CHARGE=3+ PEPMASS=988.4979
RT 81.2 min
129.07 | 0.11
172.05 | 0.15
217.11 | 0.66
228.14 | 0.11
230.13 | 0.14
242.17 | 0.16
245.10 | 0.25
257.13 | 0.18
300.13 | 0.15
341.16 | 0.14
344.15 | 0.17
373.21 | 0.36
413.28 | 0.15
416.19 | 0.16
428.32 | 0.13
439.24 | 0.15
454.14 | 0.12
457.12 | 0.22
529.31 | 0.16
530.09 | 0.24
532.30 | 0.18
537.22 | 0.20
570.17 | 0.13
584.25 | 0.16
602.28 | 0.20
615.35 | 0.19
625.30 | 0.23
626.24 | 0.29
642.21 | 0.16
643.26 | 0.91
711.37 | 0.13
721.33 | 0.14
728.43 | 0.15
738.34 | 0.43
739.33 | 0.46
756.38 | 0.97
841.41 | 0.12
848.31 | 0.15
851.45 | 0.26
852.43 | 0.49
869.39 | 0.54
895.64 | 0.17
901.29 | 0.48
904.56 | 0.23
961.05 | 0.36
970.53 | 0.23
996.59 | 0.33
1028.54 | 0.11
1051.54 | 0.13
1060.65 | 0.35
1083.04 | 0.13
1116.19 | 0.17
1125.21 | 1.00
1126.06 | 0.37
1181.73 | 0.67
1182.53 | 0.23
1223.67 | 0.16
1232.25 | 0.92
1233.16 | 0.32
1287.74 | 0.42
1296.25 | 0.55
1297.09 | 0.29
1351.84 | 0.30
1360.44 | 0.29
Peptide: MLQQTIEQALLEQGRITEKTN[Deamidated]QNFE
Certainty: low
Not ruled out: MLQQTIEQALLEQ[Deamidated]GRITEKTNQNFE (very low); MLQQTIEQALLEQGRITEKTNQN[Deamidated]FE (very low); MLQQTIEQALLEQGRITEKTNQ[Deamidated]NFE (very low)
Matched peaks, taking the likeliest candidate:
m/z 217.11: a2
m/z 245.10: b2
m/z 373.21: b3
m/z 537.22: y4
m/z 584.25: b5-H2O
m/z 602.28: b5
m/z 848.31: y14²⁺
m/z 852.43: b22³⁺
m/z 895.64: y15-H2O²⁺
m/z 904.56: y15²⁺
m/z 961.05: y16²⁺
m/z 996.59: y17²⁺
m/z 1051.54: y18-H2O²⁺
m/z 1060.65: y18²⁺
m/z 1116.19: y19-H2O²⁺
m/z 1125.21: y19²⁺
m/z 1181.73: y20²⁺
m/z 1232.25: y21²⁺
m/z 1296.25: y22²⁺
m/z 1360.44: y23²⁺

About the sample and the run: Enzyme used for proteolysis: trypsin. Instrument: Orbitrap Fusion; fragmentation: HCD. The fragment scans are low resolution (about ±0.5 m/z).